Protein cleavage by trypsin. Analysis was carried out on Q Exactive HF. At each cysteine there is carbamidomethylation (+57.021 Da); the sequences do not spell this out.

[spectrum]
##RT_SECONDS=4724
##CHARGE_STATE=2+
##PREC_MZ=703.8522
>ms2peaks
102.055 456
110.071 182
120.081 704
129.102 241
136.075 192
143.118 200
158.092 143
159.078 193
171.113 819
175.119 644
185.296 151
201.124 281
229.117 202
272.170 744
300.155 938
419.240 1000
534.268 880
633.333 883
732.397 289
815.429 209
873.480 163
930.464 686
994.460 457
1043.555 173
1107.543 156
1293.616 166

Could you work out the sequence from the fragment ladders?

The neutral mass is 1405.690 Da for the 2+ precursor at m/z 703.8522.

In the y series, reading runs from the C-terminus and begins at water plus a proton (19.018):
y1 175.119: +156.101 = R
y2 272.170: +97.051 = P
y3 419.240: +147.070 = F
y4 534.268: +115.028 = D
y5 633.333: +99.065 = V
y6 732.397: +99.064 = V
y8 994.460: +262.063 = a mass that would fit D + M(+15.99), or M + M
y9 1107.543: +113.083 = L/I
y ion 1293.616: +186.073 = a mass that would fit W, or A + D, or E + G
Delta (MH+ - last y): 113.08 = L/I

b-ion series, N-terminus onward, starting at 1.007 (a proton):
b2 171.113: +170.106 = a mass that would fit A + V, or G + L/I
b3 300.155: +129.042 = E

Given the precursor mass, the b ion at 171.113 and the y ion at 1293.616 break bonds that are 57.02 apart: G

What the steps support is LGEL<262.063>VVDFPR; they leave the rest open. Mass does not tell L from I, so L stands for either.

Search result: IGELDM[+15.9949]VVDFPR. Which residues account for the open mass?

262.063 Da is DM[+15.9949], whose residues add up to 262.062.
Its calculated mass is 1405.691 Da, and the precursor gives 1405.690.

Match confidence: 0.99
Peaks accounted for:
102.06 → immonium E
120.08 → immonium F
143.12 → a2
158.09 → y1-NH3
171.11 → b2
175.12 → y1
201.12 → internal LD-CO
229.12 → internal LD
272.17 → y2
300.16 → b3
419.24 → y3
534.27 → y4
633.33 → y5
732.40 → y6
930.46 → y8-CH4SO
994.46 → y8
1043.56 → y9-CH4SO
1107.54 → y9
1293.62 → y11